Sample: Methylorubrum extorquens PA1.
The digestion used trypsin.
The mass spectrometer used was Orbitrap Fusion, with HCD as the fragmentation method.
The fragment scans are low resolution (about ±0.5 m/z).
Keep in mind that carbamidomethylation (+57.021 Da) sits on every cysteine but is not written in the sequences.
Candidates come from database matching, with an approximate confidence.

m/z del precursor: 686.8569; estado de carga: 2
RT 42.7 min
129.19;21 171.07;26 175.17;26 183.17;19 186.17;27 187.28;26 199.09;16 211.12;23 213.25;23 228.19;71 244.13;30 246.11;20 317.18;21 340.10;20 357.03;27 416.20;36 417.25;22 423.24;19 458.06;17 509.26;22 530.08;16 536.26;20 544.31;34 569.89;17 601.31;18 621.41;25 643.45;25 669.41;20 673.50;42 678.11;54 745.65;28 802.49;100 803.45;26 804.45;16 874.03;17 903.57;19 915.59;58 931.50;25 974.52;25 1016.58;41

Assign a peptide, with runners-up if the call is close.
* LNETLEEQVAAR [0.99]

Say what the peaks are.
y1 175.17 | y2 246.11 | y3 317.18 | y4 416.20 | y5 544.31 | y6 673.50 | y7 802.49 | y8 915.59 | y9 1016.58 | b2 228.19 | b3 357.03 | b2-NH3 211.12 | b3-NH3 340.10 | b4 or y8++ 458.06 | prec-H2O++ 678.11 | y7 M+1 803.45

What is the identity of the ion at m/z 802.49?
That's y7 at m/z 802.49, in other words the last 7 residues (EEQVAAR), charge 1+.

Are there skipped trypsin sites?
No, none.